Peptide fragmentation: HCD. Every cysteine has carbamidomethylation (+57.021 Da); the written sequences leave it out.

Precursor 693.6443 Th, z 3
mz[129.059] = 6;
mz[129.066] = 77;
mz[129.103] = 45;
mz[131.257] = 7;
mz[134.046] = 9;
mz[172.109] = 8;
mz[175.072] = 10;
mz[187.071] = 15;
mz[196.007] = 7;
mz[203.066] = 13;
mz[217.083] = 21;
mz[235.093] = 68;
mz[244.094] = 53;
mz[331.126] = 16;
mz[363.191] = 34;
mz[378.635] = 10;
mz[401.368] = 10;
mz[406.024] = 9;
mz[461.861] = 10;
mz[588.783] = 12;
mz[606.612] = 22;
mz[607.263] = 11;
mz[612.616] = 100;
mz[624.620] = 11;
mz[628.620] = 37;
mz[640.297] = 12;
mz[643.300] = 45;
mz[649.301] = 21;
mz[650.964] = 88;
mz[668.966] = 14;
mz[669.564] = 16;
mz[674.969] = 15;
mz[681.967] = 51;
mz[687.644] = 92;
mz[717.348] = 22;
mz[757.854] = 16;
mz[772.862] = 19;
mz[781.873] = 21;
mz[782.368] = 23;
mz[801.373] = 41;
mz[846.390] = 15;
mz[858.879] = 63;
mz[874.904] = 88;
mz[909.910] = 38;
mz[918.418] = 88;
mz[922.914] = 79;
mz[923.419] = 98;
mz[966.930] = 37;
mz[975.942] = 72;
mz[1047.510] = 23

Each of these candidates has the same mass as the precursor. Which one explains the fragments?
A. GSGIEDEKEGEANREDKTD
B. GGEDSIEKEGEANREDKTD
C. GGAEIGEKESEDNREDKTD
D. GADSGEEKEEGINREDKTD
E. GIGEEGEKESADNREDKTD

D, which is GADSGEEKEEGINREDKTD.

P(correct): 99%
Fragment assignments: 129.066 b2, 134.046 y1, 175.072 int(DS-CO), 187.071 int(AD), 203.066 int(DS), 217.083 y2-H2O, 235.093 y2, 244.094 b3, 331.126 b4, 363.191 y3, 588.783 y10^2, 607.263 y5, 612.616 y16^3, 687.644 precursor-H2O^3, 717.348 y12^2, 772.862 y13-H2O^2, 781.873 y13^2, 846.390 y14^2, 858.879 b16^2, 874.904 y15^2, 909.910 y16-NH3^2, 918.418 y16^2, 922.914 b17^2, 923.419 b17^2 13C, 966.930 y17-H2O^2, 975.942 y17^2, 1047.510 y9